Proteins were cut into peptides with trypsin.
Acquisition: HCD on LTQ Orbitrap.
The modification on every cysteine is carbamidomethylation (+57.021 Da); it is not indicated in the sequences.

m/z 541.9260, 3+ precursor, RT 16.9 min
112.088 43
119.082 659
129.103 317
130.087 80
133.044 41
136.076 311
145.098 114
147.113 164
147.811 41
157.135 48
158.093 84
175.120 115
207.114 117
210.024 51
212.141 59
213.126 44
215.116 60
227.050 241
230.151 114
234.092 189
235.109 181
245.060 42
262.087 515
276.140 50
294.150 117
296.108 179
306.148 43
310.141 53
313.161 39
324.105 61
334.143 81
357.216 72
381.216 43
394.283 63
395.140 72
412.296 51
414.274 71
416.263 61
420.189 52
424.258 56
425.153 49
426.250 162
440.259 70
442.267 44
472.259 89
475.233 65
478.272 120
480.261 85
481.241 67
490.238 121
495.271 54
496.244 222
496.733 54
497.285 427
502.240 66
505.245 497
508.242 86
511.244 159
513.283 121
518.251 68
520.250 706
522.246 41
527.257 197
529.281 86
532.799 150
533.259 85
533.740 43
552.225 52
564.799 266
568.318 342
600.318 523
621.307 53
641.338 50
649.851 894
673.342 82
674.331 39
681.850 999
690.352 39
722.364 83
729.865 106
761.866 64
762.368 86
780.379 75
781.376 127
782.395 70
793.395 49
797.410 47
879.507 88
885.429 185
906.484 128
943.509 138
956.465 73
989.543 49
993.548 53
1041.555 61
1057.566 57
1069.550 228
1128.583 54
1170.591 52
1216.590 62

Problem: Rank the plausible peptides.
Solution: TCYAANPRPDALM[Oxidation]K (confident, 99%)

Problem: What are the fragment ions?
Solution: y_1 147.113; y_2 294.150; y_4 478.272; y_6 690.352; y_8 943.509; y_8++ 472.259; y_9++ 529.281; y_10 1128.583; y_10++ 564.799; y_11++ 600.318; y_12++ 681.850; y_13++ 761.866; b_2 262.087; b_3 425.153; y_1-H2O 129.103; y_1-NH3 130.087; y_2-CH4SO 230.151; y_2-H2O 276.140; y_4-CH4SO 414.274; y_8-CH4SO 879.507; y_8-CH4SO++ 440.259; y_9-CH4SO 993.548; y_9-CH4SO++ 497.285; y_10-CH4SO++ 532.799; y_11-CH4SO++ 568.318; y_12-CH4SO++ 649.851; y_12-NH3++ 673.342; y_13-CH4SO++ 729.865; a_2 234.092; internal-YAA 306.148; internal-CYA 395.140; internal-YAAN 420.189; Imm-R-NH3 112.088; Imm-C(cam) 133.044; Imm-Y 136.076; y_13++ M+1 762.368

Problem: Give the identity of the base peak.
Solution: m/z 681.850 is assigned as y_12++, that is, the last 12 residues (YAANPRPDALMK), charge 2+.

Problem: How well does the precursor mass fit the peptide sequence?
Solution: Calculation gives m/z 541.9254, hence an error of +1.0 ppm.

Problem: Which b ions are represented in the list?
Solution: b2 and b3.